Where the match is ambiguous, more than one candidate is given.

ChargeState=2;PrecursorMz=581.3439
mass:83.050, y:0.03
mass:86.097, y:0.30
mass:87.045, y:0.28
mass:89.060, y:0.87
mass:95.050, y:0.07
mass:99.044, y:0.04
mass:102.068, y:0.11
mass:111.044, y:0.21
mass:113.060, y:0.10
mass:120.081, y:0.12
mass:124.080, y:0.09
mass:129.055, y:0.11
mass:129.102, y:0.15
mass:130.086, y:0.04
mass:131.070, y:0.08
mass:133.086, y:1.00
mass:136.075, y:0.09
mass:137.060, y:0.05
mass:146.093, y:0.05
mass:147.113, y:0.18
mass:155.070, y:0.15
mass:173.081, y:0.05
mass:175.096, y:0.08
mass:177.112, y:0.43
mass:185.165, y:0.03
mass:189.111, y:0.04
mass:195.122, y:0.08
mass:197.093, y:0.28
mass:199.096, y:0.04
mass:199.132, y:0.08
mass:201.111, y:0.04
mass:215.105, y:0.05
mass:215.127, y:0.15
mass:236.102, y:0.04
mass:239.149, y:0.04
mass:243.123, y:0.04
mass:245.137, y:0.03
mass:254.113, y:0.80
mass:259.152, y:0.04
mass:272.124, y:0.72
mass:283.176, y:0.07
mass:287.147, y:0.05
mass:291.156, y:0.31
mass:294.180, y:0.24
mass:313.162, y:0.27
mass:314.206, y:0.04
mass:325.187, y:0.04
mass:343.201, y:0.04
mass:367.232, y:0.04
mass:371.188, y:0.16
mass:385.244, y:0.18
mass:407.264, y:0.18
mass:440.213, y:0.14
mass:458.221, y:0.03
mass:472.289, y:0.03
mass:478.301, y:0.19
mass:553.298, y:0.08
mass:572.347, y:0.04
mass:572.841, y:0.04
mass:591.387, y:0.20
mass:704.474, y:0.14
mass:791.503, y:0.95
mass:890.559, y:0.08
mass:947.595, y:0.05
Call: [Formyl]-VSGVSLLALFK
Match confidence: strong, 85%
PTMs: formylation on the N-terminus; Elemental formula: C55H92N12O15; Precursor mass error: -6.2 ppm; Bonds covered: 9 of 10; Observed mass: 1160.673 Da
Fragment ions:
86.097 → immonium L/I
120.081 → immonium F
129.102 → y1-H2O
130.086 → y1-NH3
147.113 → y1
197.093 → b2-H2O
215.105 → b2
254.113 → b3-H2O
272.124 → b3
294.180 → y2
314.206 → SLL internal
371.188 → b4
385.244 → SLLA internal
407.264 → y3
440.213 → b5-H2O
458.221 → b5
478.301 → y4
553.298 → b6-H2O
572.347 → prec-H2O^2+
572.841 → prec-NH3^2+
591.387 → y5
704.474 → y6
791.503 → y7
890.559 → y8
947.595 → y9

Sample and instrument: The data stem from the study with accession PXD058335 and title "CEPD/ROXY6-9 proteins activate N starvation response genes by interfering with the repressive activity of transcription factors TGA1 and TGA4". In terms of species, the sample is from Arabidopsis thaliana. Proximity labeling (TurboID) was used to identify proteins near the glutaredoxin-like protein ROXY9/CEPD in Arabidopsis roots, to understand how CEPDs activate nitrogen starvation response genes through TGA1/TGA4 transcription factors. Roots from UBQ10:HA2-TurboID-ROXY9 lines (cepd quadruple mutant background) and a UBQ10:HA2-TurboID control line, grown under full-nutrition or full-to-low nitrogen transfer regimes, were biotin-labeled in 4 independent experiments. Conditions of this sample: strain: Col-0; material: root; treatment: biotin 150 µM, 1 h; extract: streptavidin pull-down of biotinylated proteins. Protease: trypsin. MS/MS acquired on Q Exactive HF. Fragment m/z values are singly charged equivalents where a charge could be assigned, and as recorded otherwise.